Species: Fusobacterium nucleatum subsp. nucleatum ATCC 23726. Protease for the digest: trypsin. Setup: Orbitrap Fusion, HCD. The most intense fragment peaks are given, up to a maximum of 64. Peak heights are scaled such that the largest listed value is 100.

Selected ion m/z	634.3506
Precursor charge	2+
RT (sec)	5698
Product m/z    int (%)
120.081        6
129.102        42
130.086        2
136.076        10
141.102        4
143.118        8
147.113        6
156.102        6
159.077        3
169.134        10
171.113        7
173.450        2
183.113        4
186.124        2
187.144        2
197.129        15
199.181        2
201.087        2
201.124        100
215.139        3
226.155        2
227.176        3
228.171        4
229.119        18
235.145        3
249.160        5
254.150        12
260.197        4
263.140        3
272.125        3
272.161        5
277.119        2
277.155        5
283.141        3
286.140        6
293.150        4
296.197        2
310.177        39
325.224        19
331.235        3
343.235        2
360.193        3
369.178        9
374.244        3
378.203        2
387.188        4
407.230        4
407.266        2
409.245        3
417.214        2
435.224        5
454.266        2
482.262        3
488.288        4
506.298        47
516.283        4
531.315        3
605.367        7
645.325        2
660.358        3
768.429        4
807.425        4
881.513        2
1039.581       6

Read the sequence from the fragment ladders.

At charge 2+, a precursor m/z of 634.3506 gives a neutral mass of 1266.687 Da.

y series from the C-terminal end, starting value H2O + H+ (19.018):
y2 310.177: +291.159 = a gap that fits K + Y (order open)
y3 409.245: +99.068 = V
y4 506.298: +97.053 = P
y5 605.367: +99.069 = V
y6 768.429: +163.062 = Y
y7 881.513: +113.084 = L/I
y9 1039.581: +158.068 = a gap that fits A + S, or G + T (order open)
Step from the last y ion to MH+: 228.11 = a gap that fits D + L/I, or E + V, or M + P (order open)

b series (read from the N-terminus; start 1.007, a proton):
b2 229.119: +228.112 = a gap that fits D + L/I, or E + V, or M + P (order open)
b3 286.140: +57.021 = G
b4 387.188: +101.048 = T

The steps fix [gap 228.112]GTLYVPV[gap 291.159], where a mass stands for residues that they leave open. Leu and Ile weigh the same, so both are written L.

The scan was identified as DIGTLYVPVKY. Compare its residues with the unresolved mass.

228.112 Da is DI, whose residues add up to 228.111.
291.159 Da is KY, whose residues add up to 291.158.
Whole peptide: calculated 1266.686 Da, measured 1266.687.

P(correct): 99%
Identified fragments: Imm-Y at 136.076; int(IG-CO) at 143.118; int(GT) at 159.077; int(VP-CO) at 169.134; int(IG) at 171.113; int(TL-CO) at 187.144; int(VP) at 197.129; a(2) at 201.124; int(TL) at 215.139; int(VK) at 228.171; b(2) at 229.119; int(YV-CO) at 235.145; int(LY-CO) at 249.160; int(IGT-H2O) at 254.150; int(YV) at 263.140; int(IGT) at 272.161; int(LY) at 277.155; b(3) at 286.140; y(2)-NH3 at 293.150; int(VPV) at 296.197; y(2) at 310.177; int(PVK) at 325.224; int(YVP) at 360.193; b(4)-H2O at 369.178; int(TLY) at 378.203; b(4) at 387.188; y(3) at 409.245; int(GTLY) at 435.224; b(5)-H2O at 482.262; y(4)-H2O at 488.288; y(4) at 506.298; y(5) at 605.367; b(6)-H2O at 645.325; y(6) at 768.429; y(7) at 881.513; y(9) at 1039.581